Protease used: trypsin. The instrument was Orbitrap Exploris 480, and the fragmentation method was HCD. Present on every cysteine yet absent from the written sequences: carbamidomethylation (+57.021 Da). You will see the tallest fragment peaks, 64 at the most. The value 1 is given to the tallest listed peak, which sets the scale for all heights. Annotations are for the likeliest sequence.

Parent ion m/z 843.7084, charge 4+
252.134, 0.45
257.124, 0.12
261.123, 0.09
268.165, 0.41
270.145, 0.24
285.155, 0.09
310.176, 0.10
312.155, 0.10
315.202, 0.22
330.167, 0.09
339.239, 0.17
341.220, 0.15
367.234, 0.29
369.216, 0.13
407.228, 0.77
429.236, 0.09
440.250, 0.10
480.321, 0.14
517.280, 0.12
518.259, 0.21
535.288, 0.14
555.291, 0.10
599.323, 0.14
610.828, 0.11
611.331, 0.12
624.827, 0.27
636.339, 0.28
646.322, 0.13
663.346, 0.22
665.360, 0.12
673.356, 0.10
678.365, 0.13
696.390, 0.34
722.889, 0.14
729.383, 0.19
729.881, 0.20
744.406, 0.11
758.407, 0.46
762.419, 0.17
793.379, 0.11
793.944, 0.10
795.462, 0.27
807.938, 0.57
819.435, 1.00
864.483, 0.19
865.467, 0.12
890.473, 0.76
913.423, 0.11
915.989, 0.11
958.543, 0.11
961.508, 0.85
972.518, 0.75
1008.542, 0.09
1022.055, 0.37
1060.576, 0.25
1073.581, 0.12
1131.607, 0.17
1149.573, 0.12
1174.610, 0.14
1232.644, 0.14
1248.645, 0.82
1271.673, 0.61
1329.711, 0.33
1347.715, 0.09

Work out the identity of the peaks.
310.176 is y2 +YK; 407.228 is y3 +P; 535.288 is y4 +Q; 663.346 is y5 +Q; 762.419 is y6 +V; 819.435 is y7 +G; 890.473 is y8 +A; 961.508 is y9 +A; 1060.576 is y10 +V; 1131.607 is y11 +A; 1329.711 is y13 +PT; 665.360 is y13++; 793.379 is b7; 1149.573 is b10 +KDL; 1248.645 is b11 +V; 624.827 is b11++; 673.356 is b12++ +P; 722.889 is b13++ +V; 758.407 is b14++ +A; 807.938 is b15++ +V; 864.483 is b16++ +L; 972.518 is b18++ +TD; 1022.055 is b19++ +V; 517.280 is y4-H2O; 518.259 is y4-NH3; 646.322 is y5-NH3; 252.134 is internal PTA-H2O; 257.124 is internal QQ; 261.123 is internal PY; 268.165 is internal PVA; 270.145 is internal PTA; 285.155 is internal GVQ; 312.155 is internal DVP; 330.167 is internal LTD; 367.234 is internal VPVA; 369.216 is internal VPTA; 429.236 is internal VLTD; 440.250 is internal PTAVA; 480.321 is internal PVAVL

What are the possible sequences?
KLSYDADKDLVPVAVLTDVPTAVAAGVQQPYK
Posterior probability: 99%
Lower-ranked matches: none

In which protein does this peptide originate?
Extra-cytoplasmic Solute Receptor (bug, Q1LMH8), residues 111 to 142.

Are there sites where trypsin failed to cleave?
Missed cleavage count: 2; located after K1 and K8.

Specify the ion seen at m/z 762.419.
m/z 762.419 corresponds to y6, i.e. the last 6 residues (VQQPYK), charge 1+.

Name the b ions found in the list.
b7, b10, b11, b12, b13, b14, b15, b16, b18 and b19.